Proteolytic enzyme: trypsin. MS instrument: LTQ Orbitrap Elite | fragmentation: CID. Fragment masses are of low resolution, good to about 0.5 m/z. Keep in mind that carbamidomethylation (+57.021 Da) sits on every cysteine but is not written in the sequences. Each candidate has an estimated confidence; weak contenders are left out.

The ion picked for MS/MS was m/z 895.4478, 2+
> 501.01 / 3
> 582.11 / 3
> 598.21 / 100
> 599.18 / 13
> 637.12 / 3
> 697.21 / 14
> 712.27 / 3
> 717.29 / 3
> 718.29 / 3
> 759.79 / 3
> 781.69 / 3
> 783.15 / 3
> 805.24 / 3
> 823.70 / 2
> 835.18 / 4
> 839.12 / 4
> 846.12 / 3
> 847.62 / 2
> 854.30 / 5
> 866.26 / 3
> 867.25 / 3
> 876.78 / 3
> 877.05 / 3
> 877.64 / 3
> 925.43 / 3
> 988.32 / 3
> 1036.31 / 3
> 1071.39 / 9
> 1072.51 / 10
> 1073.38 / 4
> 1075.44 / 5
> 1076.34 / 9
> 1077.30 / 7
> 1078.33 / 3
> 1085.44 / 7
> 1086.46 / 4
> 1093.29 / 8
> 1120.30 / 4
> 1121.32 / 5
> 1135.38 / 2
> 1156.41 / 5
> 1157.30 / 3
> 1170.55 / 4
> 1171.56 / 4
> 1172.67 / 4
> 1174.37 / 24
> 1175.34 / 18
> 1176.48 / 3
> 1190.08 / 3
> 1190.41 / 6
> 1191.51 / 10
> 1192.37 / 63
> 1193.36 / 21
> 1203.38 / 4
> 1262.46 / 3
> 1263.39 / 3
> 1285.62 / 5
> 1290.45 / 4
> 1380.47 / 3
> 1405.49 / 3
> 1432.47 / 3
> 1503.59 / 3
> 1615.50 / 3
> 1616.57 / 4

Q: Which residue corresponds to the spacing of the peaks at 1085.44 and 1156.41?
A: With a residue mass of 71.04, alanine (A) matches the gap of 70.97.

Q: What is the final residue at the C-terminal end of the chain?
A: Residue: arginine (R).

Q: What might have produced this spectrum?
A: NTAAFEACDLVPNVLR
Confidence: 99%
Alternative assignments: none close

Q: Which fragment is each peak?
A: y5 at 598.21 | y6 at 697.21 | y8 at 925.43 | y9 at 1085.44 | y10 at 1156.41 | y11 at 1285.62 | y13 at 1503.59 | b10 at 1093.29 | b11 at 1192.37 | b15 at 1615.50 | b10-NH3 at 1076.34 | b11-H2O at 1174.37 | y5 M+1 at 599.18 | b10-NH3 M+1 at 1077.30 | y9 M+1 at 1086.46 | y10 M+1 at 1157.30 | b11 M+1 at 1193.36 | b15 M+1 at 1616.57

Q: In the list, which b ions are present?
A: b10, b11 and b15.